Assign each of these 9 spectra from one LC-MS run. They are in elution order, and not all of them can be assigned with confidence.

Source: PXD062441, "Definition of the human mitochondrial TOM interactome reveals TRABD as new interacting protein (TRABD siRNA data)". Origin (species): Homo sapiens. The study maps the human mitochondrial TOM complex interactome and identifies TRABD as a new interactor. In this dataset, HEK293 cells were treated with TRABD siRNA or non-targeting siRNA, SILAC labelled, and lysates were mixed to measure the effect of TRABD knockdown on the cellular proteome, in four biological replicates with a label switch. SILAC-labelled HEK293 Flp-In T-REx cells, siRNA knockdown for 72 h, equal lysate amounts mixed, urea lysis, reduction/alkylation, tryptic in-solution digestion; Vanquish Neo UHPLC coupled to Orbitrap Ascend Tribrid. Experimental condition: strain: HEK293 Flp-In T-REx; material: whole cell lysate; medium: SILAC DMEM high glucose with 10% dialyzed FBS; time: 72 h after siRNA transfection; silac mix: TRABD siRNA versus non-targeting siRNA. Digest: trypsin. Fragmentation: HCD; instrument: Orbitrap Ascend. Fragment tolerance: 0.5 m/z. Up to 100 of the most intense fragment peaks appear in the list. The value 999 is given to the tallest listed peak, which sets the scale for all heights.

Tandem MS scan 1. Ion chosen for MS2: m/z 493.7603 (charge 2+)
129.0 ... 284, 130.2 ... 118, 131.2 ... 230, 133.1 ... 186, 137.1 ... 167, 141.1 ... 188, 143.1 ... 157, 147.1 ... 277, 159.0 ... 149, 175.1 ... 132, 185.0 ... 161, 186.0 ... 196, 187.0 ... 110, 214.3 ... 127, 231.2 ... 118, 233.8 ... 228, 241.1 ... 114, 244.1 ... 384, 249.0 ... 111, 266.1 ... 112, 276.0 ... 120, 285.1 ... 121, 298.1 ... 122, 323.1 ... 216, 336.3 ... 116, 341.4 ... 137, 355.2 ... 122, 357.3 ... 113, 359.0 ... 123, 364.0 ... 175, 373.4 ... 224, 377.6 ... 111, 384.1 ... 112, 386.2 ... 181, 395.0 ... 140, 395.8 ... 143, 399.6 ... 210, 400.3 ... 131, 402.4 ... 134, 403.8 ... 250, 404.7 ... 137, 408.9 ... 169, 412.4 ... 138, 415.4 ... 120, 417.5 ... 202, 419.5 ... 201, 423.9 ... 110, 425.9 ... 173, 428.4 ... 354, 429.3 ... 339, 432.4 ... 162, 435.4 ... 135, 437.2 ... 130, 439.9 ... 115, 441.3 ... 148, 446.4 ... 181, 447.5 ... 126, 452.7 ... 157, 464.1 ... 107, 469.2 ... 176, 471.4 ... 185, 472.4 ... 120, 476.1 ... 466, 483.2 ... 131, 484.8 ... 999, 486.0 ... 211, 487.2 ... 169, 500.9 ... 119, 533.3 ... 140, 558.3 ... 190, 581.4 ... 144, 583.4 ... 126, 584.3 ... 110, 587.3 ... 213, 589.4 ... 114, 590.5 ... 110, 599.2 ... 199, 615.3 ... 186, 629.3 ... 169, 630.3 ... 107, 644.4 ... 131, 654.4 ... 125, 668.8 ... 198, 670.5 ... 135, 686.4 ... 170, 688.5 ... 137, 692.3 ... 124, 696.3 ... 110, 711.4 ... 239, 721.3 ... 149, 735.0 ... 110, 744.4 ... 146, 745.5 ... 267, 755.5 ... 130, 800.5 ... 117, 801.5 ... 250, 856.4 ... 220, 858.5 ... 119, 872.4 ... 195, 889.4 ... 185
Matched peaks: none
Leading candidate: unidentified

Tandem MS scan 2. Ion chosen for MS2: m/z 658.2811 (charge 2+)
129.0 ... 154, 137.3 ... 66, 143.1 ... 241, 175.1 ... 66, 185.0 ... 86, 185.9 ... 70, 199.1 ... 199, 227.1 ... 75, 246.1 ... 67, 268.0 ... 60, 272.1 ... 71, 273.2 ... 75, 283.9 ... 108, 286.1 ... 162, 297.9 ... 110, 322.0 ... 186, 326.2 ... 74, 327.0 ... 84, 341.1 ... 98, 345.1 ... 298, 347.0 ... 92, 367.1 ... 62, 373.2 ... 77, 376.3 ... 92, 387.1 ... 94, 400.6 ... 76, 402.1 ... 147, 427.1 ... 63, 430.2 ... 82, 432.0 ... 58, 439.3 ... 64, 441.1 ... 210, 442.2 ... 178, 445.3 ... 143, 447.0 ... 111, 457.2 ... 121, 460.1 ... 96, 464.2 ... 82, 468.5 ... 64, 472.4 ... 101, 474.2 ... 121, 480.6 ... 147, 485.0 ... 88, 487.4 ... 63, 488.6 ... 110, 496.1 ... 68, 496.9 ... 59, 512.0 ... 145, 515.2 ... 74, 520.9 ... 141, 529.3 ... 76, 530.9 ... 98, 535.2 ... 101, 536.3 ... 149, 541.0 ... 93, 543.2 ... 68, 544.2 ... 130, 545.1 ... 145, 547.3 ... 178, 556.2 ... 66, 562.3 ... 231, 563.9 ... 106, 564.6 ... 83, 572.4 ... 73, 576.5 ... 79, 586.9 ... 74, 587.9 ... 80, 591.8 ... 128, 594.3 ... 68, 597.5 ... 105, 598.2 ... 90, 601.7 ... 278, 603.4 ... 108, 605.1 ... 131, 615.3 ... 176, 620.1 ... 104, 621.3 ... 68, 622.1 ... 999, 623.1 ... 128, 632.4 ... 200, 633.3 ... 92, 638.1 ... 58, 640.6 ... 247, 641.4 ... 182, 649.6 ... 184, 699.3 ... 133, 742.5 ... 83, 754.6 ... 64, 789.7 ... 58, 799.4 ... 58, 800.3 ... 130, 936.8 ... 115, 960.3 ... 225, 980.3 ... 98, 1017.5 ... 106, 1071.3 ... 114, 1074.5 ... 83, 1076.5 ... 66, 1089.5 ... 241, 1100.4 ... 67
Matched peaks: 185.0 y1, 345.1 y2, 402.1 y3, 562.3 y4, 699.3 y5, 800.3 y6, 960.3 y7, 1089.5 y8, 601.7 y9++, 227.1 b2, 327.0 y2-H2O, 544.2 y4-H2O, 199.1 a2, 545.1 y4-NH3 or y8++, 649.6 precursor-H2O++
Leading candidate: IIEC[+57.0215]THC[+57.0215]GC[+57.0215]R[+10.0083] - 99%
Formula: C44[13C]6H84N14[15N]4O17S3; Theoretical neutral mass: 1314.5507 Da; Precursor error: -2.3 ppm; Matched intensity: 21%; Bond coverage: 9 of 9

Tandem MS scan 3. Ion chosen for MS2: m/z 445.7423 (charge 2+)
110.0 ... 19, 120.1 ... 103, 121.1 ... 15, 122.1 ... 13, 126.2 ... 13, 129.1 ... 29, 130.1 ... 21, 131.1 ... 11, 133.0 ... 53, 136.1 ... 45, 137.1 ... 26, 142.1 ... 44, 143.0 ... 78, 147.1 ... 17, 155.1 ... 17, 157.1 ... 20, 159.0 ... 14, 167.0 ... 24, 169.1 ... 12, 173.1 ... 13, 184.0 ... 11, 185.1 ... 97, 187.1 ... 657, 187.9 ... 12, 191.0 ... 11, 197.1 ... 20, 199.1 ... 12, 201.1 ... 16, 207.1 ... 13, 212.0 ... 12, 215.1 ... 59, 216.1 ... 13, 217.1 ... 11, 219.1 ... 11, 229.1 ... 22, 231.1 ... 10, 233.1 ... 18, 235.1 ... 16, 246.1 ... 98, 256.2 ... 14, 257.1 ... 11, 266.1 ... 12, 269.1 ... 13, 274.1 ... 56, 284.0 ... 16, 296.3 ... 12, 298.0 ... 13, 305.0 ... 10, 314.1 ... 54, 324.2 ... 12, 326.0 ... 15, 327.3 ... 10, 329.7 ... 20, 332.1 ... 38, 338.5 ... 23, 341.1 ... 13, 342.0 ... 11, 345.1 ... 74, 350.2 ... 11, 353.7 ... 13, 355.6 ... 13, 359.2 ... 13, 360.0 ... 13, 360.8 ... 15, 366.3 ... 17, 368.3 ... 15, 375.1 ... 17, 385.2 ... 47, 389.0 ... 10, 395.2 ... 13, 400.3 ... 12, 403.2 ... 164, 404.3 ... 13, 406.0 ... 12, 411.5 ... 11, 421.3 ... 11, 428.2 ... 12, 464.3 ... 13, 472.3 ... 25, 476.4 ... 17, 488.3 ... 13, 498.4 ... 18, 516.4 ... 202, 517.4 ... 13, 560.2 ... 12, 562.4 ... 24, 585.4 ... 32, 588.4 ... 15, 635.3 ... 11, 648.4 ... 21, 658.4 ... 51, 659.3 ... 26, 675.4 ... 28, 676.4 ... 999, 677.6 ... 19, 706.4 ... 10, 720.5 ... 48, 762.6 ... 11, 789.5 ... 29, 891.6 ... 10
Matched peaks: 185.1 y1, 332.1 y2, 403.2 y3, 516.4 y4, 676.4 y5, 789.5 y6, 215.1 b2, 314.1 y2-H2O, 385.2 y3-H2O, 658.4 y5-H2O, 197.1 b2-H2O, 187.1 a2, 120.1 imm F, 404.3 y3 M+1, 517.4 y4 M+1
Leading candidate: TIC[+57.0215]LAFR[+10.0083] - 99%
Formula: C33[13C]6H65N7[15N]4O10S; Theoretical neutral mass: 889.4719 Da; Precursor error: -2.1 ppm; Matched intensity: 61%; Bond coverage: 6 of 6

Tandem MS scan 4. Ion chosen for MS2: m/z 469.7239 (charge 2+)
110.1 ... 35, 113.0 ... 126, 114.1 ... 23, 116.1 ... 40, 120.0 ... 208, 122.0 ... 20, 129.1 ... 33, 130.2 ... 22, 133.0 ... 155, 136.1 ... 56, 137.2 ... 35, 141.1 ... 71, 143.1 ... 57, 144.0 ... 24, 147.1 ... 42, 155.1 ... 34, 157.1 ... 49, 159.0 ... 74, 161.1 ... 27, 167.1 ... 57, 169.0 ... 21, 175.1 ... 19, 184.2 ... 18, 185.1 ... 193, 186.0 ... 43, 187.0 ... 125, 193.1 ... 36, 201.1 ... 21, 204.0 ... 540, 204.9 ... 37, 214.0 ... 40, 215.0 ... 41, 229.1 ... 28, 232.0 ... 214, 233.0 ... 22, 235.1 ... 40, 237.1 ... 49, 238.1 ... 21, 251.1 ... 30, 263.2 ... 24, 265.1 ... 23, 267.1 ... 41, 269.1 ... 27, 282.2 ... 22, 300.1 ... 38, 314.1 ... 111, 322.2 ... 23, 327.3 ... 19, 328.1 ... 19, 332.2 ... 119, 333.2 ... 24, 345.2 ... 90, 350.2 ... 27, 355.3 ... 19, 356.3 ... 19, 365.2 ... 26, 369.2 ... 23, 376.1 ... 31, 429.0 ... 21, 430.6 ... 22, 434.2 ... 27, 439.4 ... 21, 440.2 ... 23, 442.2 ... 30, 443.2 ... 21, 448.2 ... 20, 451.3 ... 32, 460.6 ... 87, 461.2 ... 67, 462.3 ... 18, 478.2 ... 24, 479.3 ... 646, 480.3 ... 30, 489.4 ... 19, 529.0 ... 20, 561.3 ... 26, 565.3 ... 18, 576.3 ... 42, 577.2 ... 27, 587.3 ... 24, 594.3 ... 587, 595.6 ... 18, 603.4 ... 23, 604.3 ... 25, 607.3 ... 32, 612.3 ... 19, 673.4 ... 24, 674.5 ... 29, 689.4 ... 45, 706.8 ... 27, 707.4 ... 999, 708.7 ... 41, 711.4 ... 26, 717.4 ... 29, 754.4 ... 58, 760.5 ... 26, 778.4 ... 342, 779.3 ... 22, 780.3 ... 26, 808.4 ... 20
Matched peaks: 185.1 y1, 332.2 y2, 479.3 y3, 594.3 y4, 707.4 y5, 778.4 y6, 232.0 b2, 345.2 b3, 607.3 b5, 754.4 b6, 167.1 y1-H2O, 314.1 y2-H2O, 576.3 y4-H2O, 689.4 y5-H2O, 760.5 y6-H2O, 442.2 b4-H2O, 133.0 a1, 204.0 a2, 460.6 precursor-H2O++, 120.0 imm F, 480.3 y3 M+1, 779.3 y6 M+1
Leading candidate: C[+57.0215]ALDFFR[+10.0083] - 99%
Formula: C36[13C]6H61N7[15N]4O11S; Theoretical neutral mass: 937.4355 Da; Precursor error: -2.4 ppm; Matched intensity: 65%; Bond coverage: 6 of 6

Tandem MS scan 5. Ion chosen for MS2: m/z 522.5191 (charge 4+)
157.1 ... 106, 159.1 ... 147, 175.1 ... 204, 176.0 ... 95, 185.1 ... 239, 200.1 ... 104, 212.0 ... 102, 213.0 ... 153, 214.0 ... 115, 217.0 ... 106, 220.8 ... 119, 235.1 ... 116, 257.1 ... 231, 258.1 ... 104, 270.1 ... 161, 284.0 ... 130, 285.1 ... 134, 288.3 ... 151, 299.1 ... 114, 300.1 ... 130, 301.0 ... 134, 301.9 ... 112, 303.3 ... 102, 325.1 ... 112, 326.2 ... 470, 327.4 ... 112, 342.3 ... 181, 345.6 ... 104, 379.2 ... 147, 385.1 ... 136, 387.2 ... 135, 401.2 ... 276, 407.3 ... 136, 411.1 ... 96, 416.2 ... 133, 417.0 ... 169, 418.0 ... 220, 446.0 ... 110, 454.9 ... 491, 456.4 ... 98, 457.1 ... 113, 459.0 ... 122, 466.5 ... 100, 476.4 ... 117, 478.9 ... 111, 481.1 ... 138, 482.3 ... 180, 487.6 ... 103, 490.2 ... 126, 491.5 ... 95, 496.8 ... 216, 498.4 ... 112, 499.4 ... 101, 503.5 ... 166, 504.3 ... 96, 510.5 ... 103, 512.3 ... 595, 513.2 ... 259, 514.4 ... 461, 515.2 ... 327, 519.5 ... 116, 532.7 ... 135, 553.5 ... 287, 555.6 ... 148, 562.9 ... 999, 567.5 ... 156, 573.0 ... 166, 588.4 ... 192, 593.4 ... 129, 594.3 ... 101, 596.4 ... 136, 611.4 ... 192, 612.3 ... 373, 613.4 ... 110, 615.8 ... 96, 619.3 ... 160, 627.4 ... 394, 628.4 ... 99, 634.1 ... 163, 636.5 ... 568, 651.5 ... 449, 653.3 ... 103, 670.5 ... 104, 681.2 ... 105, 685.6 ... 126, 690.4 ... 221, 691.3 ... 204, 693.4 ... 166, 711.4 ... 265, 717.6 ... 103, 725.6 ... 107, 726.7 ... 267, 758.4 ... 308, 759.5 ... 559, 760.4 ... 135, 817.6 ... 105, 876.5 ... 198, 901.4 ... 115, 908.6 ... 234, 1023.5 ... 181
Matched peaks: 175.1 y1, 288.3 y2, 401.2 y3, 514.4 y4, 651.5 y5, 326.2 y5++, 908.6 y8, 454.9 y8++, 1023.5 y9, 512.3 y9++, 562.9 y10++, 636.5 y11++, 159.1 b1, 482.3 b9++, 532.7 b10++, 157.1 y1-H2O, 270.1 y2-H2O, 627.4 y11-H2O++
Leading candidate: [+57.0215]-TGEMSGPVFTDSGIHIILR - 60%

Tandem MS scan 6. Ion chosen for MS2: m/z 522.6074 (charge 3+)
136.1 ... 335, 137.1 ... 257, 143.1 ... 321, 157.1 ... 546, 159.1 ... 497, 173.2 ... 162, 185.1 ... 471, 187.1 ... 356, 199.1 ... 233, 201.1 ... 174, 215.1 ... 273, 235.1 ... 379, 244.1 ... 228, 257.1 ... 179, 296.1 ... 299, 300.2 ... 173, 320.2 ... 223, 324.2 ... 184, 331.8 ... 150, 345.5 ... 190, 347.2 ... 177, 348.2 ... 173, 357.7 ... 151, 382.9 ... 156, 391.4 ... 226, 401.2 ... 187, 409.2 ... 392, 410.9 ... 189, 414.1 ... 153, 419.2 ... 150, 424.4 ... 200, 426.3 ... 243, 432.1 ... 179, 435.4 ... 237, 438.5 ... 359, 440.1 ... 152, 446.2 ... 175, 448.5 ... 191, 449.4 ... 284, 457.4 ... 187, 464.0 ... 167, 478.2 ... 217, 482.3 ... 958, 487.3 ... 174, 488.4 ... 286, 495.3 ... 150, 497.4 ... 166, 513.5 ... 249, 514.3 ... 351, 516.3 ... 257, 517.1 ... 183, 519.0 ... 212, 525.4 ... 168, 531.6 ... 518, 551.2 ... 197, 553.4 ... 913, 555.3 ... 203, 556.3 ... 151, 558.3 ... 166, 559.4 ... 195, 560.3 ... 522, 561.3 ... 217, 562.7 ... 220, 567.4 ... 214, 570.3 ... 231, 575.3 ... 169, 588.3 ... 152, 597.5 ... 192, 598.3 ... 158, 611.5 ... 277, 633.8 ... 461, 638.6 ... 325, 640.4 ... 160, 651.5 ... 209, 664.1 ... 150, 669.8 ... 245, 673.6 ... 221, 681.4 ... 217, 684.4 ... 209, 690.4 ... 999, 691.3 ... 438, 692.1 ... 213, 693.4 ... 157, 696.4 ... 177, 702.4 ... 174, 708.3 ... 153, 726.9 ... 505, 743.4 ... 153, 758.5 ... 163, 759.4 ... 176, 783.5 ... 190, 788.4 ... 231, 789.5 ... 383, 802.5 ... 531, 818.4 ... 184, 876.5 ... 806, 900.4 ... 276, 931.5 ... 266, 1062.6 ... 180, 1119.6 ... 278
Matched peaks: 482.3 y4, 553.4 y5, 690.4 y6, 789.5 y7, 876.5 y8, 1062.6 y9, 531.6 y9++, 1119.6 y10, 560.3 y10++, 633.8 y11++, 726.9 y13++, 300.2 b3, 157.1 a2, 185.1 y1 or b2, 438.5 y8++ or b8++, 159.1 imm W
Leading candidate: IADFGWSVHAPSLR[+10.0083] - 99%
Formula: C66[13C]6H106N16[15N]4O19; Theoretical neutral mass: 1564.8026 Da; Precursor error: -1.4 ppm; Matched intensity: 32%; Bond coverage: 9 of 13

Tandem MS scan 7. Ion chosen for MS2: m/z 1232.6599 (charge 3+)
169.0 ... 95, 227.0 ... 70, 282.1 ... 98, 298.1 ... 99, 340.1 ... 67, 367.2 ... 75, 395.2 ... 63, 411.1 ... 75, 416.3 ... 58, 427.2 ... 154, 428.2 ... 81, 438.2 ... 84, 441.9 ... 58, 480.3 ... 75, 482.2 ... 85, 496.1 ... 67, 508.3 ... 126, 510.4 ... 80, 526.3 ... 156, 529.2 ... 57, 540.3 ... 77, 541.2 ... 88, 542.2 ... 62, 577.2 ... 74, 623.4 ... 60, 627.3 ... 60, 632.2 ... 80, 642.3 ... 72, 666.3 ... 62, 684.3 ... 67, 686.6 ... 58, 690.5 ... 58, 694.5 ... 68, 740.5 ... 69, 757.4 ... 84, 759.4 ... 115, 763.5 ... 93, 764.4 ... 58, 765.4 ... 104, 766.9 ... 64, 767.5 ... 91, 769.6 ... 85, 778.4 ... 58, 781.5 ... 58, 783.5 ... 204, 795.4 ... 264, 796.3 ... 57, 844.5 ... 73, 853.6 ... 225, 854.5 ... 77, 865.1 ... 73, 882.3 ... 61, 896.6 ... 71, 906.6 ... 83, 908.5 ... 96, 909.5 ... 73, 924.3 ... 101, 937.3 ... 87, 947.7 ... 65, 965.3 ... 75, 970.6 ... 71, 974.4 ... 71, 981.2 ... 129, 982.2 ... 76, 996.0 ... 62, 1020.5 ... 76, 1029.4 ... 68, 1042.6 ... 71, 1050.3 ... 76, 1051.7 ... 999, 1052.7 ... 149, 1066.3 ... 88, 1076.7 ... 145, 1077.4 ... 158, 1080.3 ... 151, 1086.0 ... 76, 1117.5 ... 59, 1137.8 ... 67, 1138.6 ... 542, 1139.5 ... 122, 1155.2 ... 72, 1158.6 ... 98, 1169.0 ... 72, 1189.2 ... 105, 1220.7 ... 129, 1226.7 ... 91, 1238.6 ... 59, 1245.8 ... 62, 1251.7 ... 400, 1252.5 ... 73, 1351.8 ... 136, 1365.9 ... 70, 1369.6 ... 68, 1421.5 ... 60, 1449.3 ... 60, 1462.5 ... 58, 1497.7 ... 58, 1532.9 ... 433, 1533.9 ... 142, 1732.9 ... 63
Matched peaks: none
Leading candidate: no peptide assigned

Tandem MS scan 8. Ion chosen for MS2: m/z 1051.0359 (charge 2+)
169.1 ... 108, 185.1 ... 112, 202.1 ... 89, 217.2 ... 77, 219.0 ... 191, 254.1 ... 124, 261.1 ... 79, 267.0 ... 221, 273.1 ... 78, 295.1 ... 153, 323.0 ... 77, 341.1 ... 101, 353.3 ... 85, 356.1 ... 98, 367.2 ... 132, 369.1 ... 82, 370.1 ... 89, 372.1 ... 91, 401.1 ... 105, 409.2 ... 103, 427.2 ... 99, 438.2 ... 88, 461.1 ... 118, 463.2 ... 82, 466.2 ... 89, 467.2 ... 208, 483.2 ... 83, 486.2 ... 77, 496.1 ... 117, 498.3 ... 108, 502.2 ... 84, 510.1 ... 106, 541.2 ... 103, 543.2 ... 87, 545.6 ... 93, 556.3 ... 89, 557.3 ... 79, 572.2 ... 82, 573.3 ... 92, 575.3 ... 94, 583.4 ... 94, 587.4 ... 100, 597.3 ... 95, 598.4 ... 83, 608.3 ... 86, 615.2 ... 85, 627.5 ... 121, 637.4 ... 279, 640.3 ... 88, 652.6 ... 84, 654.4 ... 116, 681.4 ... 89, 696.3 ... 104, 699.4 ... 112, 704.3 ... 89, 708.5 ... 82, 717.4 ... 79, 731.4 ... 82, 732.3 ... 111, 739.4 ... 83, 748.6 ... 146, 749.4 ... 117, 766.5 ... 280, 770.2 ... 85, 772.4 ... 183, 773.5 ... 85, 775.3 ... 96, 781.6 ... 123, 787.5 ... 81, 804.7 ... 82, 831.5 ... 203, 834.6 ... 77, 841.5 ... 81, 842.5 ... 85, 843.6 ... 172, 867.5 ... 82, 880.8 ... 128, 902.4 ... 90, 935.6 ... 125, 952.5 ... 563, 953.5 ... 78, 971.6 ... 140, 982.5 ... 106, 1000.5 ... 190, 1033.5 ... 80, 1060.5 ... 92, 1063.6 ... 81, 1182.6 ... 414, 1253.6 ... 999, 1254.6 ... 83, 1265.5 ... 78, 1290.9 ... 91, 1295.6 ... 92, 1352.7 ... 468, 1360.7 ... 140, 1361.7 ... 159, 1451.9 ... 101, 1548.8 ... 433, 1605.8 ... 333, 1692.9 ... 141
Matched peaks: 254.1 y2, 353.3 y3, 467.2 y4, 637.4 y6, 766.5 y7, 952.5 y8, 1182.6 y10, 1253.6 y11, 627.5 y11++, 1352.7 y12, 1451.9 y13, 1548.8 y14, 1605.8 y15, 1692.9 y16, 295.1 b2, 409.2 b3, 496.1 b4, 717.4 y13-H2O++, 732.3 b7-NH3, 902.4 b9-NH3, 267.0 a2, 1033.5 b10-NH3 or y9-H2O, 953.5 y8 M+1, 1254.6 y11 M+1
Leading candidate: YMNSGPVVAMVWEGLNVVK[+8.0142] - 99%
Formula: C89[13C]6H149N21[15N]2O26S2; Theoretical neutral mass: 2100.0628 Da; Precursor error: -2.6 ppm; Matched intensity: 42%; Bond coverage: 14 of 18

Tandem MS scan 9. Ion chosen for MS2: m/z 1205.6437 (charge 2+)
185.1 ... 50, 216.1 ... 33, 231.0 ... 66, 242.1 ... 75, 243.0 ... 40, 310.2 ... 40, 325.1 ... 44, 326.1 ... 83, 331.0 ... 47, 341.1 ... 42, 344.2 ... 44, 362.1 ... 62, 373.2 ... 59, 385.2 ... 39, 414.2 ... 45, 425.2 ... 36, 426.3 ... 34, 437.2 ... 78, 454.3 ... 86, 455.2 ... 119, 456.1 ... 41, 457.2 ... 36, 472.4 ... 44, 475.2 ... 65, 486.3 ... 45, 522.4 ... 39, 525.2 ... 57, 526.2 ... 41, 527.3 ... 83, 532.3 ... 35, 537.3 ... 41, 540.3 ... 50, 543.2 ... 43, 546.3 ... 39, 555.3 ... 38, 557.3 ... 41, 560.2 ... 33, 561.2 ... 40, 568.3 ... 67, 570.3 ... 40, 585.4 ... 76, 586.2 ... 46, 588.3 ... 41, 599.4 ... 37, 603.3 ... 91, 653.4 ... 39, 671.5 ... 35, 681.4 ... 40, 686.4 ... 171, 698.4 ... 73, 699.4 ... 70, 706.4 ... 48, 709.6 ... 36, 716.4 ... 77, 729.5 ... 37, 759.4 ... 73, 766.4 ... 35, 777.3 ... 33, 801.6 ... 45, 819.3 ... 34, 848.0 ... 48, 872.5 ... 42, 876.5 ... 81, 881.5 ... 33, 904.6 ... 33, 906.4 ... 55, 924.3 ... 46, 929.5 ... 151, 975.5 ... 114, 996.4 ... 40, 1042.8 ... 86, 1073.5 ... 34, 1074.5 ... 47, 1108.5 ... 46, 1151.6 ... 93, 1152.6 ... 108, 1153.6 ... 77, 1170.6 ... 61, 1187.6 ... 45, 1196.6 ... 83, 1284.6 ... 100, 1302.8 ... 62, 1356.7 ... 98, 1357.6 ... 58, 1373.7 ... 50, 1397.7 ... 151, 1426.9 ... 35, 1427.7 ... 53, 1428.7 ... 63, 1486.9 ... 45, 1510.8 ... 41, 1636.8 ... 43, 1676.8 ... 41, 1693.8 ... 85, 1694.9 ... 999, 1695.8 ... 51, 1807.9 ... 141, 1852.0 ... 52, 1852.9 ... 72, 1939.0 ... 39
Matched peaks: 185.1 y1, 385.2 y3, 486.3 y4, 599.4 y5, 686.4 y6, 929.5 y9, 1170.6 y11, 1284.6 y12, 1397.7 y13, 1694.9 y16, 848.0 y16++, 1807.9 y17, 904.6 y17++, 1939.0 y18, 242.1 b2, 603.3 b5, 716.4 b6, 1152.6 y11-H2O, 325.1 b3-H2O, 326.1 b3-NH3, 454.3 b4-H2O, 455.2 b4-NH3, 585.4 b5-H2O, 698.4 b6-H2O, 996.4 b9-NH3, 1108.5 b10-H2O, 1196.6 precursor-H2O++, 456.1 b4-NH3 M+1, 1695.8 y16 M+1
Leading candidate: QLTEMLPSILNQLGADSLTSLR[+10.0083] - 99%
Formula: C97[13C]6H178N24[15N]4O35S; Theoretical neutral mass: 2409.2813 Da; Precursor error: -3.5 ppm; Matched intensity: 47%; Bond coverage: 13 of 21